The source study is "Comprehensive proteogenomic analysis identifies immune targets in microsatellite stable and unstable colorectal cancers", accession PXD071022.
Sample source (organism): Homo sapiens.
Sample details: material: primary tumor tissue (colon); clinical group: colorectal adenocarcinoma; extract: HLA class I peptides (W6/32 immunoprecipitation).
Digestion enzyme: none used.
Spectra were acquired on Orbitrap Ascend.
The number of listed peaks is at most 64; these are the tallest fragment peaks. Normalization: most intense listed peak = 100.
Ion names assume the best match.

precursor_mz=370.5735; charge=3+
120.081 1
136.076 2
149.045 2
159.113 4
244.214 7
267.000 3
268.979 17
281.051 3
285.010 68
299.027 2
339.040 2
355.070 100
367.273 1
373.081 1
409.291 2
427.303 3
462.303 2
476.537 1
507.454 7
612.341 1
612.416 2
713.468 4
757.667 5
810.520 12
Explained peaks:
y5	612.416
y6	713.468
y7	810.520
y8 2+	462.303
a2	159.113
Proposed peptide: SVLPTIRVPK
Posterior probability: 0.90
Modifications: none; Elemental formula: C51H92N14O13; Calculated monoisotopic mass: 1108.6968 Da; Share of listed intensity explained: 9%; Bonds covered: 4 of 9; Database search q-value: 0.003; Organism: Homo sapiens; Observed mass: 1108.699 Da; Order not shown by the fragments: S1-V2, I6-K10